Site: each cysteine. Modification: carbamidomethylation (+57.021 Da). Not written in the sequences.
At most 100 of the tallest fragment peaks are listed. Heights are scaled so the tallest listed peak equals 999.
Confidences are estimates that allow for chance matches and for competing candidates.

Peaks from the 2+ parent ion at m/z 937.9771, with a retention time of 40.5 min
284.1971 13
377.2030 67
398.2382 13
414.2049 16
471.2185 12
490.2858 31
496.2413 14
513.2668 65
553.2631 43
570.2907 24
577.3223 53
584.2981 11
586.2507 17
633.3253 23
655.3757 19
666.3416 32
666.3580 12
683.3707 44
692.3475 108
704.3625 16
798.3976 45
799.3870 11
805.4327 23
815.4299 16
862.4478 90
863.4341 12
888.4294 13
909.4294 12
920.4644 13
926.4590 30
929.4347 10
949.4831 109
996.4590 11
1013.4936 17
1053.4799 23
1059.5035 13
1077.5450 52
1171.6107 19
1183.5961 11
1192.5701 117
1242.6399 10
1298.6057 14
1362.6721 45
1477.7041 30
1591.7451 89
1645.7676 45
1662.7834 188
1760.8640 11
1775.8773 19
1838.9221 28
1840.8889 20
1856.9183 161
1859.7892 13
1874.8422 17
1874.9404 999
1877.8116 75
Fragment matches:
y3	377.20
y4	490.29
y5	577.32
y6	692.35
y7	805.43
y8	862.45
y9	949.48
y10	1077.55
y11	1192.57
y13	1362.67
y14	1477.70
y15	1591.75
y16	1662.78
y17	1775.88
y17(2+)	888.43
b3	284.20
b4	398.24
b5	513.27
b6	570.29
b7	683.37
b8	798.40
b9	926.46
b10	1013.49
b12	1183.60
b13	1298.61
y16-17	1645.77
b5-17	496.24
b6-17	553.26
b7-17	666.34
b9-17	909.43
b10-17	996.46
b11-17	1053.48
a7	655.38
p	1874.94
Proposed sequence: VLANDGLDQSGIDSLTEK, 0.99
Mods: none | Mass error: +6.8 ppm | Share of listed intensity explained: 82%

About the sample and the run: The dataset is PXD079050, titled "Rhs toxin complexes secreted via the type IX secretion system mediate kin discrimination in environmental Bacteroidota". The analysed material came from Chryseobacterium nematophagum. Sample conditions: material: culture supernatant (secreted proteins); genotype: wild type; time: overnight culture; extract: TCA precipitation. The proteins underwent trypsin digestion. Spectra were acquired on timsTOF HT.